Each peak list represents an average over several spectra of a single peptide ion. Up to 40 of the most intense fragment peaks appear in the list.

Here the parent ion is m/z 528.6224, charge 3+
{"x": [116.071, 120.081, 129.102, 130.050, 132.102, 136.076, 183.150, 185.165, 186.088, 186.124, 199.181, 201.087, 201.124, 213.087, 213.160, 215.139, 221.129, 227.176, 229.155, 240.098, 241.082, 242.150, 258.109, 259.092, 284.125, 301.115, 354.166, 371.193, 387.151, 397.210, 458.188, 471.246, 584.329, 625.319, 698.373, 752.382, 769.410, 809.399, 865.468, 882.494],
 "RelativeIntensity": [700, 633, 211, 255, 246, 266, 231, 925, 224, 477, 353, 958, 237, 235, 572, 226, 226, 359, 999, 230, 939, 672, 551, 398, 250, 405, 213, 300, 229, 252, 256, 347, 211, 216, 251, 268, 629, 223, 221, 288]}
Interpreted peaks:
ion	m/z
b2	213.160
b4	471.246
b5	584.329
b6	698.373
b7	769.410
b8	882.494
y2-H2O	201.087
y4-H2O	458.188
b7-NH3	752.382
b8-NH3	865.468
a2	185.165
int(LQE)	371.193
int(QEE)	387.151
Leading candidate: VLEELNALLLQEEA (90%)
Formula: C70H118N16O25; Calculated monoisotopic mass: 1582.8454 Da; Matched intensity: 35%; Cleavages seen: 6 of 13; Protein: Lipopolysaccharide heptosyltransferase 2 (waaF, P37692); Location: 335-348; Order not fixed by the main ion series: V1-L2, L9-A14

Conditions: The sample is from Escherichia coli. How were the ions fragmented? By HCD.